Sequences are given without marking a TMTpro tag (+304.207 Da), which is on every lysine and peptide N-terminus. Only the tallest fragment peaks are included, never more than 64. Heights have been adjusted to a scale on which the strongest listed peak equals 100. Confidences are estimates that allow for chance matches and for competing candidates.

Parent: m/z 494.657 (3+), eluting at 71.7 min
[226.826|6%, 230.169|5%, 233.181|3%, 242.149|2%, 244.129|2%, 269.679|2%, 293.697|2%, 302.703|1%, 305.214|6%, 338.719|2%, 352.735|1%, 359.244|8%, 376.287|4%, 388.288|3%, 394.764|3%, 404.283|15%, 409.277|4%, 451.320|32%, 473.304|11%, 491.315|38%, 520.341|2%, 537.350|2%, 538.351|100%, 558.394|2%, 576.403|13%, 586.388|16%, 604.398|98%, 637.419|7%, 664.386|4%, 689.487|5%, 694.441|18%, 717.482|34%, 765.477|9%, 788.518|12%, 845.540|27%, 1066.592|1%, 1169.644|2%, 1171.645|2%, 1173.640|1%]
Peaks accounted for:
m/z 538.351: y(2)
m/z 604.398: b(3)
m/z 491.315: b(2)
m/z 717.482: b(4)
m/z 451.320: y(1)
m/z 845.540: b(6)
m/z 694.441: y(4)
m/z 586.388: b(3)-H2O
m/z 404.283: b(1)
m/z 576.403: a(3)
m/z 788.518: b(5)
m/z 473.304: b(2)-H2O
m/z 765.477: y(5)
m/z 637.419: y(3)
m/z 305.214: cleaved tag
m/z 689.487: a(4)
m/z 376.287: a(1)
m/z 520.341: y(2)-H2O
m/z 269.679: y(2)(2+)
m/z 242.149: int. IAG
m/z 244.129: int. GVS
m/z 338.719: y(4)-H2O(2+)
Ranking: {"VSLIAGVSK": "high"}
Modified residues: only the fixed ones
Chemical formula: C55[13C]14H122N12[15N]4O18
Backbone bonds with an ion: 8 of 8
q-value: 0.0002
Measured neutral mass: 1480.949 Da
Residues the ladder does not order: none

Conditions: enzyme=trypsin. The experiment used Orbitrap Fusion Lumos as its mass spectrometer.